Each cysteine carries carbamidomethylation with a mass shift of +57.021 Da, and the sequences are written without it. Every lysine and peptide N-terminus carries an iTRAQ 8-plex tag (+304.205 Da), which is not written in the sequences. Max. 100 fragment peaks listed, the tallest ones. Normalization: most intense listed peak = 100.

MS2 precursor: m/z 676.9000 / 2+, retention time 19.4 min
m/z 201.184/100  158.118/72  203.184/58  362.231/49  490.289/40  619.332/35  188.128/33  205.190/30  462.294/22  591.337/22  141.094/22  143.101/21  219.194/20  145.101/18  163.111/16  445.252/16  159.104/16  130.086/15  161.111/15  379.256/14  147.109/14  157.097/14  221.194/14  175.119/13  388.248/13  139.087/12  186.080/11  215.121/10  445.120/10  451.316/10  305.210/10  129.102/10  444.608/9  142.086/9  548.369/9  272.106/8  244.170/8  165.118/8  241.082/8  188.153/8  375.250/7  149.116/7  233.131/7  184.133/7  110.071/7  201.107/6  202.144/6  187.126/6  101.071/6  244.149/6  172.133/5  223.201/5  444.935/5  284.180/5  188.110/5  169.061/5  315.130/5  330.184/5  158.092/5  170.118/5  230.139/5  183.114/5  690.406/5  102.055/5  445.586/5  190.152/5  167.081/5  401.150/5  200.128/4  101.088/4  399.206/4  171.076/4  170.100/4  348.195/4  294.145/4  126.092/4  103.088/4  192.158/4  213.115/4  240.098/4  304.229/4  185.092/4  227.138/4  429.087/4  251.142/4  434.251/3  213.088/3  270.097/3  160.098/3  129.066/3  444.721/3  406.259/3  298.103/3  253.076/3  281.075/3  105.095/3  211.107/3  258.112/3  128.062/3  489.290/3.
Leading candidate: GQEVSPK (confidence 98%)
PTMs: only the fixed ones; Calculated monoisotopic mass: 1351.7921 Da; Precursor mass error: -4.9 ppm; Cleavages seen: 5 of 6; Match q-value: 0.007; Protein: Ubiquitin carboxyl-terminal hydrolase isozyme L1 (Uchl1, Q00981); Protein positions: 72-78; Precursor neutral mass: 1351.785 Da
Peak identities: 101.07 -> imm(Q), 102.06 -> imm(E), 305.21 -> tag ion, 362.23 -> b1, 451.32 -> y1, 462.29 -> a2, 490.29 -> b2, 548.37 -> y2, 591.34 -> a3, 619.33 -> b3

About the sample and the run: Source organism: Rattus rattus. Conditions of this sample: material: INS-1E insulinoma cells; strain: INS-1E. The digestion used trypsin. Spectra were recorded on LTQ Orbitrap Velos using HCD fragmentation.